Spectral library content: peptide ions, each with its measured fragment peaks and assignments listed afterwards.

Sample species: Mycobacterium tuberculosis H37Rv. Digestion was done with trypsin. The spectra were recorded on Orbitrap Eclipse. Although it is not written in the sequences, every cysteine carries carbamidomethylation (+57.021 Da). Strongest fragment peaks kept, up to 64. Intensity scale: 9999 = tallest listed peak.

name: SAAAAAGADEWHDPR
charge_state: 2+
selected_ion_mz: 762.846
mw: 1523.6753
ions:
  272.172: 9999  # y2
  330.192: 3349
  230.114: 1899  # b3
  1041.570: 1684
  912.528: 1650
  1082.468: 1639  # y9
  175.119: 1410  # y1
  1153.512: 1268  # y10
  457.255: 1255
  624.820: 1199
  226.118: 1161
  633.846: 1153
  301.151: 1128  # b4
  1266.679: 1118
  159.076: 1034  # b2
  129.102: 1023
  386.216: 917
  556.322: 867
  354.178: 810  # b5-H2O
  655.390: 734
  1224.544: 727  # y11
  361.184: 695
  839.383: 640  # y6
  954.398: 636  # y7
  283.140: 627  # b4-H2O
  131.081: 622  # a2
  355.162: 606
  240.134: 581
  1151.566: 573
  1253.514: 558  # b13
  372.188: 535  # b5
  136.076: 527
  255.145: 516  # y2-NH3
  115.086: 483
  212.103: 477  # b3-H2O
  185.092: 468
  941.433: 467
  327.167: 464
  256.129: 460
  1152.597: 454
  181.659: 445
  1025.435: 436  # y8
  476.214: 425
  232.140: 420
  485.284: 420
  710.338: 400  # y5
  185.165: 389
  811.303: 388
  882.339: 377
  1169.629: 377
  1024.400: 368
  627.309: 368
  576.292: 355
  855.506: 337
  754.458: 327
  953.362: 317
  214.118: 293  # internal-AAA
  158.092: 289  # y1-NH3
  576.806: 281
  1282.602: 279
  401.215: 278
  369.187: 269  # y3-H2O
  1095.470: 268
  1182.531: 267
Chance of being right: 0.99

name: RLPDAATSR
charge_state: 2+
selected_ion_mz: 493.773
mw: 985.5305
ions:
  484.775: 9999  # p-H2O^2
  175.119: 3066  # y1
  683.402: 1512
  829.472: 1460
  811.460: 1300
  812.444: 1267
  201.124: 1233
  476.253: 1222
  429.253: 1201
  475.243: 1191
  288.204: 1068
  699.348: 1046  # y7-H2O
  570.319: 976
  379.718: 922
  716.389: 887
  569.318: 796
  830.452: 794  # y8
  222.656: 752
  926.521: 704
  444.305: 692
  613.342: 656
  183.113: 651
  783.465: 639
  741.402: 626
  655.409: 608
  225.171: 579
  505.275: 577  # y5
  498.279: 547
  682.400: 544
  286.153: 543
  157.108: 527  # y1-H2O
  158.092: 517  # y1-NH3
  542.310: 482
  339.167: 465
  482.271: 465  # b4
  484.282: 453
  717.366: 442  # y7
  630.366: 413
  181.659: 388
  666.377: 376
  553.298: 376
  308.185: 361
  758.423: 351
  463.767: 350
  643.364: 341
  715.381: 341
  112.087: 334  # Imm-R-NH3
  211.108: 329
  183.149: 327
  362.200: 323
  784.453: 321
  794.425: 315  # b8-H2O
  343.175: 313
  828.470: 308
  724.378: 295
  427.277: 279
  371.206: 274
  541.322: 274
  839.449: 266
  292.176: 255
  253.167: 248  # b2-NH3
  810.456: 239
  831.443: 236
  654.411: 234
Chance of being right: 0.98